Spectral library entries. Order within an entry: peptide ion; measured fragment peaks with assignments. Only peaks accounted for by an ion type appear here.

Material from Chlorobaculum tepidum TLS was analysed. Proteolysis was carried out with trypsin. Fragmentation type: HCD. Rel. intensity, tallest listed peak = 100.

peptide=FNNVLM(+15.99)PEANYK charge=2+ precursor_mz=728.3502
227.10 9 PE internal
229.09 11 NN internal
245.09 13 b2-NH3
262.12 41 b2
298.14 14 PEA internal
310.18 10 y2
328.16 13 NNV internal
376.16 27 b3
412.18 15 PEAN internal
424.22 9 y3
447.24 9 a4
475.23 9 b4
495.26 25 y4
575.25 9 PEANY internal
704.33 13 y6-NH3
721.35 100 y6
804.39 22 y7-CH4SO
868.38 23 y7
917.47 32 y8-CH4SO
981.47 23 y8
1016.54 13 y9-CH4SO
Certainty: 99%

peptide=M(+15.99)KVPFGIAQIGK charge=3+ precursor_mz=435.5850
185.13 6 IA internal
186.12 12 y2-H2O
197.13 10 VP internal
200.10 100 AQ internal
204.13 59 y2
212.14 5 b2-CH4SO
214.15 8 QI-CO internal
217.13 8 PF-CO internal
242.15 10 QI internal
245.13 6 PF internal
276.14 23 b2
302.15 8 PFG internal
311.21 11 b3-CH4SO
313.19 20 IAQ internal
317.22 65 y3
357.20 9 b3-H2O
370.21 18 GIAQ internal
375.21 63 b3
408.26 7 b4-CH4SO
427.27 9 y4-H2O
428.25 25 y4-NH3
445.28 15 y4
472.26 14 b4
516.31 90 y5
612.35 10 b6-CH4SO
629.40 7 y6
658.34 5 b6-H2O
676.35 39 b6
686.42 31 y7
Certainty: 99%

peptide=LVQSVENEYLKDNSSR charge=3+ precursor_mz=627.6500
185.17 100 a2
187.11 9 SV internal
188.10 5 QS-CO internal
198.09 10 QS-H2O internal
213.16 26 b2
216.10 16 QS internal
226.08 8 EN-H2O internal
228.13 8 VQ internal
229.12 6 VE internal
244.09 13 EN internal
262.15 5 y2
297.16 12 VQS-H2O internal
315.17 7 VQS internal
341.22 7 b3
349.18 7 y3
353.68 7 y6++
355.13 6 ENE-H2O internal
373.14 7 ENE internal
407.16 7 NEY internal
410.22 4 y7++
463.23 42 y4
491.75 8 y8++
547.27 4 y9-H2O++
556.27 8 y9++
578.25 52 y5
604.78 5 y10-NH3++
613.29 25 y10++
668.81 18 y11-H2O++
669.30 16 y11-NH3++
677.82 38 y11++
706.35 57 y6
727.35 22 y12++
761.86 4 y13-H2O++
762.36 7 y13-NH3++
770.87 55 y13++
819.43 50 y7
825.89 31 y14-H2O++
826.38 59 y14-NH3++
834.90 22 y14++
884.43 5 y15++
982.50 51 y8
1111.54 19 y9
1208.56 9 y10-NH3
1225.58 34 y10
1336.61 6 y11-H2O
1337.60 9 y11-NH3
1354.62 31 y11
1453.69 8 y12
1540.72 5 y13
Certainty: 99%

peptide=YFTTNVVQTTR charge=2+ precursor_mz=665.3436
276.17 7 y2
283.14 79 a2
297.16 7 TNV-H2O internal
311.14 18 b2
315.17 5 TNV internal
377.22 12 y3
488.25 5 y4-NH3
505.27 26 y4
604.34 69 y5
703.41 28 y6
800.43 5 y7-NH3
817.45 47 y7
918.50 65 y8
1002.52 5 y9-NH3
1019.55 100 y9
1166.61 11 y10
Certainty: 99%